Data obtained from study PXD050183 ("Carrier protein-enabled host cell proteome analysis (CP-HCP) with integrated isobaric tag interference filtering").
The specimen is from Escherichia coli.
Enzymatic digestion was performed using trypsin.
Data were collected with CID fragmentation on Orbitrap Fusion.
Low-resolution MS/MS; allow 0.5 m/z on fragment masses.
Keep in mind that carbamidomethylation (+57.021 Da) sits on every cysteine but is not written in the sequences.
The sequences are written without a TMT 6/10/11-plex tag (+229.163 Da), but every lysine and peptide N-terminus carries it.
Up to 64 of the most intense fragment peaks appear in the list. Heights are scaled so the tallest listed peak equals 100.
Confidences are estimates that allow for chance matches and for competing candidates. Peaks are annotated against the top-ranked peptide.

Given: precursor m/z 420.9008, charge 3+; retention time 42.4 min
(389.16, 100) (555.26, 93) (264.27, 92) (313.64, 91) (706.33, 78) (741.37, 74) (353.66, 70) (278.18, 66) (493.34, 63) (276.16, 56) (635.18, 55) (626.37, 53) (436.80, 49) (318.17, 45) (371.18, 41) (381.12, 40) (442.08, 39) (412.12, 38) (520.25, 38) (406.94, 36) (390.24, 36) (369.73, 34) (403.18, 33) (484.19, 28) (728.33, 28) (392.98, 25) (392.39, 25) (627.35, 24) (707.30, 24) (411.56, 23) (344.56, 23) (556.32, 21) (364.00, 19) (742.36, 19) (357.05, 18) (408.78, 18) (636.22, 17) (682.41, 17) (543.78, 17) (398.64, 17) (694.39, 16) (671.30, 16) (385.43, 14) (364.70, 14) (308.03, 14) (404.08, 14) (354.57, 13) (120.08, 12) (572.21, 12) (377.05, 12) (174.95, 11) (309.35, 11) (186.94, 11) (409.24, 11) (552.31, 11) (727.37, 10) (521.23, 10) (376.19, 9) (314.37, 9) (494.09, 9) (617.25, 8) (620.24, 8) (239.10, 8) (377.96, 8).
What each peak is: 174.95 y1 +R, 276.16 y2 +T, 389.16 y3 +L, 520.25 y4 +M, 635.18 y5 +D, 318.17 y5²⁺, 706.33 y6 +A, 353.66 y6²⁺, 442.08 b2 +DP, 555.26 b3 +I, 626.37 b4 +A, 313.64 b4²⁺, 741.37 b5 +D, 371.18 b5²⁺, 436.80 b6²⁺ +M, 493.34 b7²⁺ +L, 543.78 b8²⁺ +T, 390.24 y3 isotope, 521.23 y4 isotope, 556.32 b3 isotope, 627.35 b4 isotope, 636.22 y5 isotope, 707.30 y6 isotope, 742.36 b5 isotope
Peptide: DPIADMLTR
Reliability: very strong, 99%
Formula: C51[13C]4H94N13[15N]O17S
Monoisotopic mass: 1259.6747 Da
Precursor mass error: +4.7 ppm
Cleavages seen: 7 of 8
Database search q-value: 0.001
From protein: Small ribosomal subunit protein uS8 (rpsH, P0A7W9)
Measured neutral mass: 1259.681 Da
Termini: one end was not made by the enzyme
Order not shown by the fragments: D1-P2